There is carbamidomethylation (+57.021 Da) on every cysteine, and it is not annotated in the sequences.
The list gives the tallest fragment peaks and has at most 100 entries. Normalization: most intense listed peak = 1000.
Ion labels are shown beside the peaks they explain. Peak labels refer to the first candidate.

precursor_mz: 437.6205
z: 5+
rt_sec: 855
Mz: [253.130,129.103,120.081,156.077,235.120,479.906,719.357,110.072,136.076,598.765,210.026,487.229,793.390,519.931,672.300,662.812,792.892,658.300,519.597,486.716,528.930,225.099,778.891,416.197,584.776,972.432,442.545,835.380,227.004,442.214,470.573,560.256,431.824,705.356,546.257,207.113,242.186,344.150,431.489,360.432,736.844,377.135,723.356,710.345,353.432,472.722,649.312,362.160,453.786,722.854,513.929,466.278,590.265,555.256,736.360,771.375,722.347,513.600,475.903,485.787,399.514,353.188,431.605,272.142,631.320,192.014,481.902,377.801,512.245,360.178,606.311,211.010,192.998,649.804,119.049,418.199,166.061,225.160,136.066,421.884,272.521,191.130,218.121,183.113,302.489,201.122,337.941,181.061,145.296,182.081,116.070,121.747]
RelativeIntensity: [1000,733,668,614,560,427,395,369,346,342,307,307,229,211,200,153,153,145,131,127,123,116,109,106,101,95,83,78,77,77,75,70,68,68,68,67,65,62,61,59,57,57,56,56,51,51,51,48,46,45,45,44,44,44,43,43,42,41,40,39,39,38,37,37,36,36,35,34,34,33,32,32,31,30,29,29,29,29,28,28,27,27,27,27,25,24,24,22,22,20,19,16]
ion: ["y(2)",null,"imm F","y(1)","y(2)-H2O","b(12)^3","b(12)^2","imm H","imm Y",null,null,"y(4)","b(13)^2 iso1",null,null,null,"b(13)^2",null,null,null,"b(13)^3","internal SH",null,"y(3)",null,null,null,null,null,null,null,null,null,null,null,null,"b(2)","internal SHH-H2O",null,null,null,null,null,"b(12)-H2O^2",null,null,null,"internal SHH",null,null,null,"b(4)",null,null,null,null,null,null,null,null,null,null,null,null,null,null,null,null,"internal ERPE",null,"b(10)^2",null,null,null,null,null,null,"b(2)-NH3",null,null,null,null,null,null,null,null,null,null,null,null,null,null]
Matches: {"LKSHHGEHERPEFIAYPH": 0.99}
Modifications: none
Chemical formula: C99H142N30O27
Calculated mass: 2183.0661 Da
Bonds covered: 9 of 17
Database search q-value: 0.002
Source protein: Cytochrome c oxidase subunit 6A1, mitochondrial (COX6A1, P12074)
Location: 59-76
Measured neutral mass: 2183.066 Da
Order not shown by the fragments: L1-K2, S3-H4, H5-R10, P11-E12

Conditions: Source organism: Homo sapiens. Experimental condition: material: sperm; extract: acid-extracted protamines, gel bands of protamine 1 and 2. The sample was digested using chymotrypsin. Instrument for these spectra: Orbitrap Fusion Lumos.